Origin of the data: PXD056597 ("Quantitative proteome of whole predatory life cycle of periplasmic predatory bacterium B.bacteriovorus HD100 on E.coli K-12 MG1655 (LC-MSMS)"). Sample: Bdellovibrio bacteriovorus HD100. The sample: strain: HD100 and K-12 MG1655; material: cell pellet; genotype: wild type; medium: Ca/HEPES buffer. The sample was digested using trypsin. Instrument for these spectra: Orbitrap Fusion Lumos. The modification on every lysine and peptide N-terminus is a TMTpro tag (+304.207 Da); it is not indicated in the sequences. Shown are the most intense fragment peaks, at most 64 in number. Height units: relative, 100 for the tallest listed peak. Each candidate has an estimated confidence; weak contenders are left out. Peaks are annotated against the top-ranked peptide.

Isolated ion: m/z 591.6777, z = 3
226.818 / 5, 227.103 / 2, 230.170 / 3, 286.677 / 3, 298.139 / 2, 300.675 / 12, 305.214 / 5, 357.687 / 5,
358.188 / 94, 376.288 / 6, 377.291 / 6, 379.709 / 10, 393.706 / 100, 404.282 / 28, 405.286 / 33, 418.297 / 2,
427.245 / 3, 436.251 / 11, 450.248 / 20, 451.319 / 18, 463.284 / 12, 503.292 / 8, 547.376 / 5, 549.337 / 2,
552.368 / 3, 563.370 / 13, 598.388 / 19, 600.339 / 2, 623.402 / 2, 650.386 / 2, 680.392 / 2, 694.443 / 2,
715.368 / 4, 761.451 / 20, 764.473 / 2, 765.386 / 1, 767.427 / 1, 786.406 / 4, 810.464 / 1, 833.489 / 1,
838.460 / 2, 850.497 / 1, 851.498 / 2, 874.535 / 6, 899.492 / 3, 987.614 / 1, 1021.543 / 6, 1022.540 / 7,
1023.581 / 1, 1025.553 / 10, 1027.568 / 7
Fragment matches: y1 +K = 451.319, y2 +F = 598.388, y3 +Y = 761.451, y4 +I = 874.535, y5 +L = 987.614, b2 +SA = 463.284, b3 +H = 600.339, b3++ = 300.675, b4 +D = 715.368, b4++ = 358.188, b5 +A = 786.406, b5++ = 393.706, b6 +L = 899.492, b6++ = 450.248, whole tag = 305.214
Call: SAHDALIYFK (confidence 99%)
Modified residues: only the fixed ones; Precursor mass error: -0.3 ppm; Protein's organism: Bdellovibrio bacteriovorus; Observed mass: 1772.011 Da
Probably mixed in: IFDSALGR [z=2] - y5 = 503.292, b3 = 680.392, y7 = 765.386, b4 = 767.427, b5 = 838.460